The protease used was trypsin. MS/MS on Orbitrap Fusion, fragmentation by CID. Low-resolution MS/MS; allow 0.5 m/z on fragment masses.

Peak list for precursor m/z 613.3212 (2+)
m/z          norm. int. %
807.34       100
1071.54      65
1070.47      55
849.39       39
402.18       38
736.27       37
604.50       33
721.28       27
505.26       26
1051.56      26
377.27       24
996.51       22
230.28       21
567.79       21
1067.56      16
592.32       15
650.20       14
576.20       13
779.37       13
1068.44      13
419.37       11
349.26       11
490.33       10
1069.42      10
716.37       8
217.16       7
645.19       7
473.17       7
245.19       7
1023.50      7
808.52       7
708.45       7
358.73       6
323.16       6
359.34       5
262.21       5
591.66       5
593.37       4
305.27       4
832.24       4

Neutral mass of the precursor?
1224.628 Da, found by subtracting 1.00728 from the m/z and multiplying the difference by 2.

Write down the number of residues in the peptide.
8 residues.

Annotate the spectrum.
305.27 y2-NH3, 349.26 a1, 377.27 b1, 402.18 y3-NH3, 419.37 y3, 473.17 y4-NH3, 490.33 y4, 505.26 b2, 576.20 b3, 604.50 precursor-H2O 2+, 650.20 y5, 708.45 a4, 721.28 y6, 736.27 b4, 779.37 a5, 807.34 b5, 808.52 b5 M+1, 832.24 y7-NH3, 849.39 y7, 1023.50 a7, 1051.56 b7

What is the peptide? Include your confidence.
(tmt)-FQAC(cam)APFR
Conf.: confident
Other candidates: n/a

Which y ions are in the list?
y3, y4, y5, y6 and y7.

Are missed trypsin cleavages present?
Zero missed sites.